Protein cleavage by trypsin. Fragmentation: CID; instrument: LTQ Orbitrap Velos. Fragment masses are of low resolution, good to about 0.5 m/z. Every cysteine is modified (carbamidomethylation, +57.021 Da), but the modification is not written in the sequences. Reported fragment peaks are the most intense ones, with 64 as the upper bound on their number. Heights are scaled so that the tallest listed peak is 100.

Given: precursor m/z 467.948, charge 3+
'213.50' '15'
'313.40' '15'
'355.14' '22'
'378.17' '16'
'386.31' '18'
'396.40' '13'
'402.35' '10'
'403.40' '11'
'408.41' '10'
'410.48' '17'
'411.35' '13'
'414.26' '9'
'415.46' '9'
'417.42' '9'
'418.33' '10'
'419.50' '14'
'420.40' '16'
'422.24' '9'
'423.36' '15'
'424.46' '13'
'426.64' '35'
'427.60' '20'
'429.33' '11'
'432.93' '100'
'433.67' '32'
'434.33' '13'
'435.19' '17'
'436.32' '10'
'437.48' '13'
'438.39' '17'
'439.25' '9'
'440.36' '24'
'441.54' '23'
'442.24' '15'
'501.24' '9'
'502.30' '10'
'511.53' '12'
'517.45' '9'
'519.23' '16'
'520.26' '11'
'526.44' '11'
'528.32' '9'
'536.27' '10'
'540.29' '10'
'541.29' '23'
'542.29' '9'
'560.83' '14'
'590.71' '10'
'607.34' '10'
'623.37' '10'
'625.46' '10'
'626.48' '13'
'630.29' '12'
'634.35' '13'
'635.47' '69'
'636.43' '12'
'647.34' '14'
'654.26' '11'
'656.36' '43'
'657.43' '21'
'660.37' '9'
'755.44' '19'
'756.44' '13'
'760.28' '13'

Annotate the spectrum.
- 313.40: y2 +K(+4)R(+6)
- 426.64: y3 +I
- 541.29: y4 +D
- 656.36: y5 +D
- 755.44: y6 +V
- 378.17: y6^2
- 442.24: y7^2 +Q
- 635.47: y11^2
- 519.23: b5
- 647.34: b6 +Q
- 542.29: y4 isotope
- 657.43: y5 isotope

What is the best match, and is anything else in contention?
K(+4)GTEVQVDDIK(+4)R(+6)
Match confidence: 0.99

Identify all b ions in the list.
b5 and b6.

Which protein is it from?
RuvB-like 2 (RUVBL2, Q9Y230), residues 417 to 428.

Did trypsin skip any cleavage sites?
No missed cleavages.